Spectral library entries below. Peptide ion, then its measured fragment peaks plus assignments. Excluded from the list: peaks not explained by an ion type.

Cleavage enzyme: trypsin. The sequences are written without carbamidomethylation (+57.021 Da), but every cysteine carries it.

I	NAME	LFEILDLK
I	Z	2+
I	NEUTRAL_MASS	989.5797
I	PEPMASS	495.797
84.081 <4> K-NH3 immonium
86.096 <100> L/I immonium
120.081 <68> F immonium
129.102 <9> y1-H2O
130.086 <4> y1-NH3
147.113 <12> y1
215.138 <4> EI-CO internal
227.174 <1> IL internal
229.118 <4> LD internal
233.165 <45> a2
242.186 <4> y2-H2O
243.134 <5> EI internal
249.124 <4> FE-CO internal
260.197 <23> y2
261.160 <11> b2
277.119 <10> FE internal
342.202 <6> ILD internal
375.224 <8> y3
390.200 <6> b3
471.242 <5> EILD internal
488.308 <7> y4
601.389 <8> y5
712.423 <2> y6-H2O
730.435 <14> y6
877.499 <5> y7
//
Reliability: very high